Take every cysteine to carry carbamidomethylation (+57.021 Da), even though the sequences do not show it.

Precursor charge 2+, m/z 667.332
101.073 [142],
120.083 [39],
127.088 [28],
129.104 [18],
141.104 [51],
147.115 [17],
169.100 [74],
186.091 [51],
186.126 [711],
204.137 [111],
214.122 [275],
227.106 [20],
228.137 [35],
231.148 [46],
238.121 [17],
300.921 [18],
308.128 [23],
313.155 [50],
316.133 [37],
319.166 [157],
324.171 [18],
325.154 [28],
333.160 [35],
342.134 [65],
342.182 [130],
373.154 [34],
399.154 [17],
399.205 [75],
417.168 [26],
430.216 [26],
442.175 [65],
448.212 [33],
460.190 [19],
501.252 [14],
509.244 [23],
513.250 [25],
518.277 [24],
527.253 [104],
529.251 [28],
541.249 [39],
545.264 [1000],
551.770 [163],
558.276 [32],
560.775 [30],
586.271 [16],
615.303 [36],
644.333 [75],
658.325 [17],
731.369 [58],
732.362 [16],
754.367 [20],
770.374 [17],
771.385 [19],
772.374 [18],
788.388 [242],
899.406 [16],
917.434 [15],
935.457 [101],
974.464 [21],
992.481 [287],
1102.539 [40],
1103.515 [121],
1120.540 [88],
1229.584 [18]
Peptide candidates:
1. NVQGFGSVPEN[+0.9840]GK (confidence 0.99)
Calculated monoisotopic mass: 1332.6310 Da | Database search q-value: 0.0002 | Organism: Carnobacterium maltaromaticum | Measured neutral mass: 1332.649 Da
Annotated peaks: imm(Q) = 101.073 | imm(F) = 120.083 | y1-H2O = 129.104 | y1 = 147.115 | internal QG = 186.091 | a2 = 186.126 | y2 = 204.137 | b2 = 214.122 | internal PE = 227.106 | internal VQ = 228.137 | y3 = 319.166 | b3-H2O = 324.171 | b3-NH3 = 325.154 | internal QGF = 333.160 | internal PEN[+0.9840] = 342.134 | b3 = 342.182 | internal PEN[+0.9840]G = 399.154 | b4 = 399.205 | y4 = 448.212 | y5-H2O = 527.253 | b5-NH3 = 529.251 | y5 = 545.264 | y11-H2O^2 = 551.770 | y11^2 = 560.775 | b6-NH3 = 586.271 | y6 = 644.333 | precursor-H2O^2 = 658.325 | y7 = 731.369 | y8-H2O = 770.374 | b8-H2O = 771.385 | b8-NH3 = 772.374 | y8 = 788.388 | y9 = 935.457 | y10-H2O = 974.464 | y10 = 992.481 | y11-H2O = 1102.539 | y11-NH3 = 1103.515 | y11 = 1120.540

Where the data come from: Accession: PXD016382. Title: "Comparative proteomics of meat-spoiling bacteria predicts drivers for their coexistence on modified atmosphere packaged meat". Recorded for this sample: material: bacterial cells; medium: meat simulation medium; time: exponential growth phase. The digest was prepared with trypsin. Instrument used: Q Exactive HF-X. Fragmentation used: HCD.